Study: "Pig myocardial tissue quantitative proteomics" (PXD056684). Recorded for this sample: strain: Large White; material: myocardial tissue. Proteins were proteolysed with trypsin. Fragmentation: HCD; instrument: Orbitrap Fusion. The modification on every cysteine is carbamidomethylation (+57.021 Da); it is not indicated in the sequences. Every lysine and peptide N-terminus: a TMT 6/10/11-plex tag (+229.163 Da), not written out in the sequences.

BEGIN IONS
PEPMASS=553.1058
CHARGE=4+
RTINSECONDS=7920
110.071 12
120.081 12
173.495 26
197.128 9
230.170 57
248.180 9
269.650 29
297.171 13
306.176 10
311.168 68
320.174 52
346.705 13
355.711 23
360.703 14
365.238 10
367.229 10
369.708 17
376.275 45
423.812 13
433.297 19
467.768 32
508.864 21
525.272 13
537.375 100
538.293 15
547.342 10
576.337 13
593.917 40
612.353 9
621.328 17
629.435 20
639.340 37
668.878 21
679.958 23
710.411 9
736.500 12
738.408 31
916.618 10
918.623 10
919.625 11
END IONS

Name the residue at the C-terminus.
It is lysine (K).

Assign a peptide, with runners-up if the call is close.
HGNTVLTALGGILKK - near certain, 99%

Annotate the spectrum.
imm(H) 110.071, whole tag 230.170, b3++ 269.650, b4-H2O++ 311.168, b4++ 320.174, b5-H2O++ 360.703, b1+ 367.229, b5++ 369.708, y1+ 376.275, y3++ 423.812, b7-H2O++ 467.768, y5++ 508.864, y6++ 537.375, b3+ 538.293, y7++ 593.917, b4-H2O+ 621.328, y8++ 629.435, b4+ 639.340, y9++ 679.958, a5+ 710.411, y10++ 736.500, b5+ 738.408

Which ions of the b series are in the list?
b1, b3, b4 and b5.

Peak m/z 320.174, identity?
Peak at m/z 320.174, assigned b4++: the first 4 residues (HGNT), charge 2+.

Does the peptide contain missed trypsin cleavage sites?
Yes, 1; the enzyme did not cut after K14.

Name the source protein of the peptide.
Myoglobin (MB, P02189), residues 65 to 79 (other genes whose proteins hold it: 4).